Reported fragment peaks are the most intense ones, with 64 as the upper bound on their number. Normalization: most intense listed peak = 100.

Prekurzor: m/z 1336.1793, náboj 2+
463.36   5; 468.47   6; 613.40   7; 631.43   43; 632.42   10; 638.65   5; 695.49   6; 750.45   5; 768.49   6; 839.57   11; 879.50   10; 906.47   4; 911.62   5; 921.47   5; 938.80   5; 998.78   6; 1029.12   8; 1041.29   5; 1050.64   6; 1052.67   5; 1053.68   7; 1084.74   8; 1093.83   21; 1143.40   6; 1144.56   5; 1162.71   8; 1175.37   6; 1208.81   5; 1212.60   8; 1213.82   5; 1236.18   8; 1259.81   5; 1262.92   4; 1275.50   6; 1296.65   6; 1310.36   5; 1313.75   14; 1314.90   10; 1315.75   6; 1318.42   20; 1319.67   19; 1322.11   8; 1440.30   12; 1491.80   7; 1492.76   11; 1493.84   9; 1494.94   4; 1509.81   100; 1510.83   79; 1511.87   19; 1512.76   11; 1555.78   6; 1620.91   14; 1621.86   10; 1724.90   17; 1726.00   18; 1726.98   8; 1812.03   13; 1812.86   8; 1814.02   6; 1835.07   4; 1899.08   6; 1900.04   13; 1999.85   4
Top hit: LSSVVSVTSSSQPVTC(+57.02)NVAHPATNTK (99%)
Formula: C111H187N33O41S | Monoisotopic mass: 2670.3283 Da | Error: +5.9 ppm | Intensity explained: 67% | Bonds covered: 16 of 25 | Measured neutral mass: 2670.344 Da | Residues the ladder does not order: L1-S2, S3-V4, S6-T8, S11-Q12, P21-A22, T23-K26
Peaks accounted for:
y14: 1509.81
y14 iso1: 1510.83
y6: 631.43
y21(2+): 1093.83
y16 iso1: 1726.00
y16: 1724.90
y12: 1313.75
y15-17: 1620.91
y17: 1812.03
y8: 839.57
y14-17: 1492.76
y15-17 iso1: 1621.86
y6 iso1: 632.42
y12 iso1: 1314.90
y14-17 iso1: 1493.84
y17 iso1: 1812.86
b12: 1162.71
y21-18(2+): 1084.74
y11: 1212.60
y24(2+): 1236.18
y14-18: 1491.80
y6-18: 613.40
y22(2+): 1143.40
y7: 768.49
y12-17: 1296.65
b5-18: 468.47
y18: 1899.08
y7-18: 750.45
y10: 1052.67
y4: 463.36
y9: 938.80
b13: 1259.81
y17(2+): 906.47

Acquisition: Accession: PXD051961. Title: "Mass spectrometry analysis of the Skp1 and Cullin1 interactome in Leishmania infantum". Species sampled: Leishmania infantum. Promastigote NP-40 lysates (20 mg protein) immunoprecipitated with anti-myc beads, on-bead trypsin digestion, C18 StageTip desalting; EASY-nLC PicoFrit C18 65 min gradient, Orbitrap Velos DDA top20 CID; Proteome Discoverer/Sequest. Peptides were generated by digestion with trypsin. Instrument: LTQ Orbitrap Velos, CID. The fragment scans are low resolution (about ±0.5 m/z).